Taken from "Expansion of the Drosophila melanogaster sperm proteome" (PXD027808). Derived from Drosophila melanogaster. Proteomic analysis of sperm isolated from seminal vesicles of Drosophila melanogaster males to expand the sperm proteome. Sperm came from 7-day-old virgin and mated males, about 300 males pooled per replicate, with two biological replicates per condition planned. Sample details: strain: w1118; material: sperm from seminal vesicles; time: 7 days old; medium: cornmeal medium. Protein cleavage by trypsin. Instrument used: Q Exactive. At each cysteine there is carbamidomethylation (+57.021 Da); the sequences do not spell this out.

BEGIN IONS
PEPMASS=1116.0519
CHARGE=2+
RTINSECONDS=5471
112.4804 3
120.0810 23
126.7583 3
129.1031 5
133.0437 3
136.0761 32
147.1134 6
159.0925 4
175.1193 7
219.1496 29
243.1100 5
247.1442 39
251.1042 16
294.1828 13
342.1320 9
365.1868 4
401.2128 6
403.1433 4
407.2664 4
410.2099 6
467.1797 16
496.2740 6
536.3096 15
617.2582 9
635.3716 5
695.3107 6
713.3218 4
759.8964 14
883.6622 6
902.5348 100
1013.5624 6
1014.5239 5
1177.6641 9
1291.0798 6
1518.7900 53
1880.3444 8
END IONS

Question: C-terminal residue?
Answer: Lysine (K)

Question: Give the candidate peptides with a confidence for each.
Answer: VFYSTDPDEFQPGLVEIFK
Posterior probability: 99%

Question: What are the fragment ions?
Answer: 120.0810 (Imm-F), 129.1031 (y1-H2O), 136.0761 (Imm-Y), 147.1134 (y1), 219.1496 (a2), 247.1442 (b2), 251.1042 (internal YS), 294.1828 (y2), 342.1320 (internal PDE), 407.2664 (y3), 410.2099 (b3), 467.1797 (internal YSTD), 496.2740 (internal PGLVE), 536.3096 (y4), 617.2582 (internal PDEFQ), 635.3716 (y5), 695.3107 (b6-H2O), 713.3218 (b6), 759.8964 (y13^2), 902.5348 (y8), 1013.5624 (y9-NH3), 1177.6641 (y10), 1518.7900 (y13)

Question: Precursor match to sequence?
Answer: The expected m/z is 1116.0490, making the error +2.6 ppm.